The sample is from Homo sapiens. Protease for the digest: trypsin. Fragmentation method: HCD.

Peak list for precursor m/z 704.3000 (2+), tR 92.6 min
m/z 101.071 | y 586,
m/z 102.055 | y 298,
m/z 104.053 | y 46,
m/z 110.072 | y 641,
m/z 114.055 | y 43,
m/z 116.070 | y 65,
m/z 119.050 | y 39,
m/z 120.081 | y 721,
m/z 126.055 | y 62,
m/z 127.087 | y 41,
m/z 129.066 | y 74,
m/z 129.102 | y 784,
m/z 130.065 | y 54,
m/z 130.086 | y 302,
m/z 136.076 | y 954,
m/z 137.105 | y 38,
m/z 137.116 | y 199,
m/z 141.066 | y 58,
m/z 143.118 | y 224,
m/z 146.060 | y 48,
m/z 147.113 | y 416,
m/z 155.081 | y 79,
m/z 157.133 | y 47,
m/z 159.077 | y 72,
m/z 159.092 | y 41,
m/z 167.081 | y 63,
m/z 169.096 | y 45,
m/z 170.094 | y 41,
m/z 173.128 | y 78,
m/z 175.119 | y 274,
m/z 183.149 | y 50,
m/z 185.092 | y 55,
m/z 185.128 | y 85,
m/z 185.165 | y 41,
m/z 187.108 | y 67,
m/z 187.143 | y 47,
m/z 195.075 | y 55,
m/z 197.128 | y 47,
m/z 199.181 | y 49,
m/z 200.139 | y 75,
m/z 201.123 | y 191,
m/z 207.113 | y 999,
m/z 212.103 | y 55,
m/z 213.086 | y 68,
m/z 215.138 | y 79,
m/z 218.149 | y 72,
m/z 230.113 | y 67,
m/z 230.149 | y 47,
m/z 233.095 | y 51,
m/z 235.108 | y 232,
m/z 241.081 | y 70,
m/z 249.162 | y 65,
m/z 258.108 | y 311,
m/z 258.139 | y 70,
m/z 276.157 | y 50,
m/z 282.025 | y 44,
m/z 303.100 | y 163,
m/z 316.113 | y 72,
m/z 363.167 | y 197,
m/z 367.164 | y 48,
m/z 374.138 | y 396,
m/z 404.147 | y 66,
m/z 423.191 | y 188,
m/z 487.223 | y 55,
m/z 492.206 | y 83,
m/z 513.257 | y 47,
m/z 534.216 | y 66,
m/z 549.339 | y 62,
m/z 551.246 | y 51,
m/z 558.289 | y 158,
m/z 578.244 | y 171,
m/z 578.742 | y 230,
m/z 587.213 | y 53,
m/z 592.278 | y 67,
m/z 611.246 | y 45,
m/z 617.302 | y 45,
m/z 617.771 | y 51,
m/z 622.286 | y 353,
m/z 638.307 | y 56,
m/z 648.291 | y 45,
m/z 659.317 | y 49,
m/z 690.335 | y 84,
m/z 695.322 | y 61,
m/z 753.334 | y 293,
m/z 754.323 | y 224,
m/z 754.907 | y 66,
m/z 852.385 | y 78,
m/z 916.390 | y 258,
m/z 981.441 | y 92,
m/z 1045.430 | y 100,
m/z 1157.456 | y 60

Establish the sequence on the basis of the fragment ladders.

Precursor m/z 704.3000, charge 2+, neutral mass 1406.585 Da.

y series read C-terminus first; origin at water plus a proton (19.018):
y1 147.113: +128.095 = K
y2 276.157: +129.044 = E
y3 423.191: +147.034 = M(+15.99)
y4 551.246: +128.055 = Q
y5 622.286: +71.040 = A
y6 753.334: +131.048 = M
y7 916.390: +163.056 = Y
y8 1045.430: +129.040 = E
From the last y ion up to MH+: 362.16 = an open gap

Here is the b series, read from the N-terminus and starting from a proton (1.007):
b2 235.108: +234.101 = a gap that may be A + Y, or F + S, or H + P (this step gives no order)
b3 363.167: +128.059 = Q
b4 492.206: +129.039 = E

Partial sequence: <gap 234.101>QEYMAQM[Oxidation]EK.

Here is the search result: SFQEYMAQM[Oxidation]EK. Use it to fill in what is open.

The gap of 234.101 is SF, calculated 234.100.
The whole peptide comes to 1406.585 Da, against 1406.585 measured.

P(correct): 0.99
Explained peaks: 207.113: a2, 136.076: imm(Y), 129.102: y1-18, 120.081: imm(F), 101.071: imm(Q), 147.113: y1, 622.286: y5, 258.108: int QE, 130.086: y1-17, 102.055: imm(E), 753.334: y6, 916.390: y7, 235.108: b2, 578.742: y9-17^2, 363.167: b3, 423.191: y3, 578.244: y9-18^2, 558.289: y5-64, 1045.430: y8, 492.206: b4, 230.113: int QE-28, 534.216: y4-17, 551.246: y4, 276.157: y2, 104.053: imm(M)